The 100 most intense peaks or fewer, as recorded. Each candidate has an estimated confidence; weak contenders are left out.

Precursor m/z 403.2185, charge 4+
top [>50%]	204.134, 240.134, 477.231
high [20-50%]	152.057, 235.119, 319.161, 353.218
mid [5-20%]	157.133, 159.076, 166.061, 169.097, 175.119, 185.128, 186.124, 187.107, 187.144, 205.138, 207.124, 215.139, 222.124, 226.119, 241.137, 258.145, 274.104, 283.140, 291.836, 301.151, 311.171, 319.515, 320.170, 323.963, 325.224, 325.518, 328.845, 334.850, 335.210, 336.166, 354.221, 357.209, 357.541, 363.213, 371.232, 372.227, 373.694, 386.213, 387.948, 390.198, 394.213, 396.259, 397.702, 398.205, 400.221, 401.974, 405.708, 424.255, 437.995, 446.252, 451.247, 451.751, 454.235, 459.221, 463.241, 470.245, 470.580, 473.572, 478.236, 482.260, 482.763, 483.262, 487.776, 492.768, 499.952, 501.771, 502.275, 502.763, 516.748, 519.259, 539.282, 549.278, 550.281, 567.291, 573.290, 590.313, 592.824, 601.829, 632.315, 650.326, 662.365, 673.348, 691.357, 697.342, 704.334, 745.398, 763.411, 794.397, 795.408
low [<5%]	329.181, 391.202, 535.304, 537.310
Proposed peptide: EKIADKPHTLSADGK (confident)
Mods: none
Share of listed intensity explained: 56%
Protein: NADH:ubiquinone oxidoreductase 41 kD complex I subunit (nuoE, Q5LPR9)
Protein positions: 115-129
Precursor neutral mass: 1608.845 Da
Residues whose order the peaks leave open: E1-K2, A4-K6, P7-H8, G14-K15
Fragment annotation:
  157.133 internal-IA-CO
  159.076 internal-SA
  185.128 internal-IA
  186.124 y2-H2O
  187.107 y2-NH3
  187.144 internal-TL-CO
  204.134 y2
  205.138 y2 iso1
  207.124 internal-PH-CO
  215.139 internal-TL
  235.119 internal-PH
  240.134 b2-H2O
  241.137 b2-H2O iso1
  258.145 b2
  274.104 internal-SAD
  301.151 y3-H2O
  319.161 y3
  336.166 internal-PHT
  353.218 b3-H2O
  354.221 b3-H2O iso1
  363.213 internal-KPH
  371.232 b3
  390.198 y4
  391.202 y4 iso1
  405.708 y8-H2O²⁺
  424.255 b4-H2O
  451.247 b8-H2O²⁺
  451.751 b8-H2O²⁺ iso1
  454.235 y9-H2O²⁺
  459.221 y5-H2O
  463.241 y9²⁺
  477.231 y5
  478.236 y5 iso1
  501.771 b9-H2O²⁺
  539.282 b5-H2O
  573.290 y6-NH3
  590.313 y6
  601.829 b11-H2O²⁺
  673.348 y7-H2O
  691.357 y7

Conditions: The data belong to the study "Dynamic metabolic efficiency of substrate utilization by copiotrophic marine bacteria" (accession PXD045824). The study covers Alteromonas macleodii and Ruegeria pomeroyi DSS-3. Sample details: strain: DSS-3; material: cells; medium: glucose + acetate. Peptides were generated by digestion with trypsin. Mass spectrometer used: Orbitrap Fusion.